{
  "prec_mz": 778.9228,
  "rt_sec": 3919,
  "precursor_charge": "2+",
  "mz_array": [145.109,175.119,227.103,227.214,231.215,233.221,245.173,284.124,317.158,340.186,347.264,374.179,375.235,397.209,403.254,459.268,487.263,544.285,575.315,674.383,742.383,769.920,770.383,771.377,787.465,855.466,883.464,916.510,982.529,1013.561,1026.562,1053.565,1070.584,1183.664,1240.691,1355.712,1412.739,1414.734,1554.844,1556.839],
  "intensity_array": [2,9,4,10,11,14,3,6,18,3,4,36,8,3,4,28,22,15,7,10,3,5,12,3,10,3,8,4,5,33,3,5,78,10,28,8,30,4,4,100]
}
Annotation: 175.12: y1, 375.24: y3, 575.32: y5, 674.38: y6, 787.47: y7, 916.51: y8, 1013.56: y9, 1070.58: y10, 1183.66: y11, 1240.69: y12, 1355.71: y13, 317.16: b2, 374.18: b3, 487.26: b4, 544.29: b5, 770.38: b7, 883.46: b8, 982.53: b9, 1053.57: b10, 459.27: a4, 742.38: a7, 855.47: a8, 769.92: precursor-H2O(2+), 1556.84: precursor, 227.10: internal-PE, 284.12: internal-GPE, 340.19: internal-PEI, 397.21: internal-IGPE, 145.11: whole tag
Matches:
  (itraq4)-GDGIGPEIVAETVR | confident, 99%
PTMs: an iTRAQ 4-plex tag on the N-terminus
Mass error: -1.1 ppm
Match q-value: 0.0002
Protein: 3-isopropylmalate dehydrogenase (leuB, Q5F8T6)
Protein's organism: Neisseria gonorrhoeae
Neutral mass: 1555.831 Da

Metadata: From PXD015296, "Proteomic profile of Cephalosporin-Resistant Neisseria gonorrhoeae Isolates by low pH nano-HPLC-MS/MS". Taxon: Neisseria gonorrhoeae. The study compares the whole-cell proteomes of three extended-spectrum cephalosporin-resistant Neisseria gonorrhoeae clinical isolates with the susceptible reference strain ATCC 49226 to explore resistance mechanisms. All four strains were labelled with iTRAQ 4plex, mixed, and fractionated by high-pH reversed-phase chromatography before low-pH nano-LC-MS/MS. Conditions of this sample: material: cells; medium: GC agar; time: 20 h growth; extract: whole-cell lysate, tryptic peptides; itraq channels: reference strain ATCC 49226 (114) and three cephalosporin-resistant clinical isolates (115, 116, 117). Digestion: trypsin. Acquisition instrument: Q Exactive.